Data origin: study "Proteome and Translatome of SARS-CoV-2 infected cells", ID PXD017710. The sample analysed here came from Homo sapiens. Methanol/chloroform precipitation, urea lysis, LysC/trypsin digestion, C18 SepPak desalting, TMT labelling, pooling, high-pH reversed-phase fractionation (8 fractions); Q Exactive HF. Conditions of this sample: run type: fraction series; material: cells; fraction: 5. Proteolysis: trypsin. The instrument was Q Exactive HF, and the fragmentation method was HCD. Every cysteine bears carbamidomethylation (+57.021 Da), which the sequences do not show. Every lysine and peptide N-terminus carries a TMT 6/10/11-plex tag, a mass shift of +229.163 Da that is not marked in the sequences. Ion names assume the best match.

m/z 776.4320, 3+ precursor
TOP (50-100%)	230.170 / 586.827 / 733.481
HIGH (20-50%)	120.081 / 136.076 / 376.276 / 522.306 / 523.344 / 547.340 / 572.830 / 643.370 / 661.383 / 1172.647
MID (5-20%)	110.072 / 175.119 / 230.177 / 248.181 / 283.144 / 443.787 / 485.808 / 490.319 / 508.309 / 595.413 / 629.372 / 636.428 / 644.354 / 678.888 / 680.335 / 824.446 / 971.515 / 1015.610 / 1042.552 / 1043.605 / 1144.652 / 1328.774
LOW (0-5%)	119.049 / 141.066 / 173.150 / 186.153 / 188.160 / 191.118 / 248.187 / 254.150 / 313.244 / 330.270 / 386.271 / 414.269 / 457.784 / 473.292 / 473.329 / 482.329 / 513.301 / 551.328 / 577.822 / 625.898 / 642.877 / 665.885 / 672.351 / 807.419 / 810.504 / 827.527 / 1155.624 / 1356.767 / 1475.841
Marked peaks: 120.081 -> F immonium | 136.076 -> Y immonium | 230.170 -> cleaved tag | 376.276 -> y1 | 386.271 -> b1 | 414.269 -> b5^2 | 457.784 -> b6^2 | 473.292 -> y2-NH3 | 482.329 -> b2-NH3 | 490.319 -> y2 | 513.301 -> b7-H2O^2 | 522.306 -> b7^2 | 547.340 -> y3 | 577.822 -> b8-H2O^2 | 586.827 -> b8^2 | 595.413 -> b3-NH3 | 643.370 -> b9^2 | 644.354 -> y4-NH3 | 661.383 -> y4 | 678.888 -> b10^2 | 807.419 -> y5-NH3 | 810.504 -> b5-NH3 | 824.446 -> y5 | 827.527 -> b5 | 971.515 -> y6 | 1015.610 -> a7 | 1042.552 -> y7 | 1043.605 -> b7 | 1144.652 -> a8 | 1172.647 -> b8 | 1328.774 -> a10 | 1356.767 -> b10
Leading candidate: RLITNSEEIAFYNGNK
ID confidence: 99%
Runners-up: none
Modifications: only the fixed ones
Elemental formula: C98[13C]8H169N25[15N]2O31
Theoretical neutral mass: 2326.2687 Da
Precursor mass error: +2.4 ppm
Intensity explained: 64%
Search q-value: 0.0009
Protein match: ATP-binding cassette sub-family D member 3 (ABCD3, P28288)
Location: 271-286
Protein's organism: Homo sapiens
Specificity: one end was not made by the enzyme